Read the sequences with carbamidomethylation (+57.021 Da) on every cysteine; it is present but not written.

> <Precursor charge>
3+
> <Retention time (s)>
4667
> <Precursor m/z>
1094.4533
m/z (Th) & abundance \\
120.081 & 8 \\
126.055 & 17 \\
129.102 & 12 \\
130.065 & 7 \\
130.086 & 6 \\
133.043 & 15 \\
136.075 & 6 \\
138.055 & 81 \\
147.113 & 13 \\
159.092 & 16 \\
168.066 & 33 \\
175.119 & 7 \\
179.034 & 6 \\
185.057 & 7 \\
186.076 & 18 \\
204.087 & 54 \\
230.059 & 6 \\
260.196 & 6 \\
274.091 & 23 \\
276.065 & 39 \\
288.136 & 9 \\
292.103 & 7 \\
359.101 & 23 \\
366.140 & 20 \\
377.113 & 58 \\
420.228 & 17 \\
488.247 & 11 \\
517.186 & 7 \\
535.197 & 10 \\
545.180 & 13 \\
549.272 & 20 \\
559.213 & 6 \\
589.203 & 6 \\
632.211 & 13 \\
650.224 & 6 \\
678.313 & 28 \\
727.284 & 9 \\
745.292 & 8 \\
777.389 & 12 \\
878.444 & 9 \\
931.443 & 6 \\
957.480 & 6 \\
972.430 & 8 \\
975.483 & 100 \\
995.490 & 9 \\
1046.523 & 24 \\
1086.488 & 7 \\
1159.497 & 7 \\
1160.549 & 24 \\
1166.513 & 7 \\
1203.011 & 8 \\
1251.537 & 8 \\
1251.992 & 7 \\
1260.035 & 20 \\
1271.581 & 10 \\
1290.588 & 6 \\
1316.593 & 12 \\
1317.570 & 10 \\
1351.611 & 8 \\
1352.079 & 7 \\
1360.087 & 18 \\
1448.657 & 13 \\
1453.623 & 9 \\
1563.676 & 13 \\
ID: CDTWSINSMGADGTTVDCQNAPTVEECLK with a sodium ion in place of a proton (+21.982 Da); the site is not settled
Assignment confidence: highly likely
Lower-ranked matches: n/a
Ions assigned: 129.102 y1-H2O; 130.086 y1-NH3; 133.043 a1; 147.113 y1; 159.092 imm. W; 260.196 y2; 276.065 b2; 288.136 internal TW; 359.101 b3-H2O; 377.113 b3; 420.228 y3; 488.247 y8^2; 545.180 b4-H2O; 549.272 y4; 632.211 b5-H2O; 650.224 b5; 678.313 y5; 745.292 b6-H2O; 777.389 y6; 957.480 y8-H2O; 975.483 y8; 1046.523 y9; 1159.497 y21^2; 1160.549 y10; 1203.011 y22^2; 1260.035 y23^2; 1271.581 y11-NH3; 1360.087 y25^2; 1448.657 y12; 1563.676 y13

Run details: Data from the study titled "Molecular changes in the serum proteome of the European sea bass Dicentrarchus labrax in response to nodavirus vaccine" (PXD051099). Derived from Dicentrarchus labrax. Sample details: material: blood serum. Proteolysis was carried out with trypsin. The spectra were recorded on Orbitrap Exploris 480.